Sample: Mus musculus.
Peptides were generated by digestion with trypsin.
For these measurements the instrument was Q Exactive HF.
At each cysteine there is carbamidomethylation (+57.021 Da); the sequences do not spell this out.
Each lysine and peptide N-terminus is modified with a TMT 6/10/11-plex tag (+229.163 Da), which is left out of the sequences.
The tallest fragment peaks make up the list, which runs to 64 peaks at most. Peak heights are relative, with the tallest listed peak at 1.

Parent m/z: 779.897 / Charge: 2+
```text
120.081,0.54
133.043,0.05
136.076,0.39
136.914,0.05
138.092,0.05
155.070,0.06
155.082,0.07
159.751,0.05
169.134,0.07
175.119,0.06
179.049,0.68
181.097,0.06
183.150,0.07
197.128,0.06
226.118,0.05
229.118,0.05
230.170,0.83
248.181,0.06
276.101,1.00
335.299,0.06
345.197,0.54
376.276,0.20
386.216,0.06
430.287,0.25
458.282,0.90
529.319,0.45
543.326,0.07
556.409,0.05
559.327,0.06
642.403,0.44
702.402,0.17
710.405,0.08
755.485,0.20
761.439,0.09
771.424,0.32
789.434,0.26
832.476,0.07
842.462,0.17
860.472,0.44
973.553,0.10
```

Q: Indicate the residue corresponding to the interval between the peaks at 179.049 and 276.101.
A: The residue mass of proline (P) is 97.053, which matches the gap of 97.052.

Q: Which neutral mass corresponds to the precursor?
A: With 1.00728 as the proton mass, (m/z − 1.00728) × 2 = 1557.779 Da.

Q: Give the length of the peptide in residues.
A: The peptide has 11 residues.

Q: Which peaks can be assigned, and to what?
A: y1 (179.05), y2 (276.10), b1 (345.20), b2 (458.28), b4 (702.40), b5 (789.43), b6 (860.47), b7 (973.55), b5-H2O (771.42), b6-H2O (842.46), a2 (430.29), a5 (761.44), a6 (832.48), Imm-F (120.08), Imm-C(cam) (133.04), Imm-Y (136.08), intact tag (230.17)

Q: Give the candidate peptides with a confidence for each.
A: DIPFSAIYFPC
Confidence: confident